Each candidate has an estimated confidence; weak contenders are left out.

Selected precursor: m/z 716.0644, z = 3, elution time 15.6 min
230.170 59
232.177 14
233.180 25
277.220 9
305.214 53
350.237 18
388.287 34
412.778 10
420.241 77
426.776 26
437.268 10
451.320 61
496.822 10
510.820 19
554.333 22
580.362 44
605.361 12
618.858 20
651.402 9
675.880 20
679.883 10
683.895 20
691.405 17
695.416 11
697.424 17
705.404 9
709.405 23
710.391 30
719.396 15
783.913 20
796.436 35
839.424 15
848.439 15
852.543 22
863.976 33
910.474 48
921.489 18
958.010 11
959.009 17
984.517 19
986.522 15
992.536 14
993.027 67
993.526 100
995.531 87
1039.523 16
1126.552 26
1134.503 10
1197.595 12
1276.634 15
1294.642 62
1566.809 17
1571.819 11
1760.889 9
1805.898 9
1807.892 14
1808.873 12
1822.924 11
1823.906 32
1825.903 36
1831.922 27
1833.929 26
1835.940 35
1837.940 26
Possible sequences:
1. [TMTpro]-DK[TMTpro]PASENSEEK[TMTpro], 99%
Calculated mass: 2145.1735 Da
Matched intensity: 44%
Bond coverage: 10 of 10
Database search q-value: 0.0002
Protein match: AT-rich interactive domain-containing protein 1A (ARID1A, O14497)
Residues: 1794-1804
Ion assignments: 305.214 = tag ion; 420.241 = b1; 426.776 = b2^2; 451.320 = y1; 510.820 = b4^2; 554.333 = b5^2; 580.362 = y2; 618.858 = b6^2; 675.880 = b7^2; 709.405 = y3; 710.391 = prec-NH3^3; 719.396 = b8^2; 783.913 = b9^2; 796.436 = y4; 839.424 = b10-H2O^2; 848.439 = b10^2; 852.543 = b2; 863.976 = y10^2; 910.474 = y5; 1039.523 = y6; 1126.552 = y7; 1197.595 = y8; 1276.634 = y9-H2O; 1294.642 = y9

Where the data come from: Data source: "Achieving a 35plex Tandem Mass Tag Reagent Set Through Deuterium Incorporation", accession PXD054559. The origin of the sample is Homo sapiens. Sample conditions: material: cells. Proteins were subjected to digestion with trypsin. Frag. method: HCD.